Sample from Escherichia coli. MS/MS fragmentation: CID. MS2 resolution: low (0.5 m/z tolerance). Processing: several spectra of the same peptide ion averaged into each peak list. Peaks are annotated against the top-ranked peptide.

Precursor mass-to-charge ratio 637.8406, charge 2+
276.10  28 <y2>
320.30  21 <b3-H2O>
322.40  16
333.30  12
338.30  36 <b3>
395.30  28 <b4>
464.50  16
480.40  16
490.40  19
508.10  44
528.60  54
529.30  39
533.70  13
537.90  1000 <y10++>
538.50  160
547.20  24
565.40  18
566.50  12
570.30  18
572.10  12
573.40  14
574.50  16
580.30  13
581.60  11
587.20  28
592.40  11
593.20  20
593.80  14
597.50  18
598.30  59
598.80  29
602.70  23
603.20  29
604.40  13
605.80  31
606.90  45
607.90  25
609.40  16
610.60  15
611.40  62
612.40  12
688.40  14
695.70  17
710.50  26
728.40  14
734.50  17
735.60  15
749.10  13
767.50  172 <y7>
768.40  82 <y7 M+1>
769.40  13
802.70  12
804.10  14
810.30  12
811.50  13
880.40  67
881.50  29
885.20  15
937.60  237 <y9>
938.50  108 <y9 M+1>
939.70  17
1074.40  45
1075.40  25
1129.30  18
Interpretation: TVHGIGYTLGEK (0.99)
Formula: C57H91N15O18
Monoisotopic mass: 1273.6667 Da
Explained intensity: 55%
Source protein: Transcriptional regulatory protein QseB (qseB, P52076)
Species: Escherichia coli
Order taken from the database: T1-V2, G6-G10, E11-K12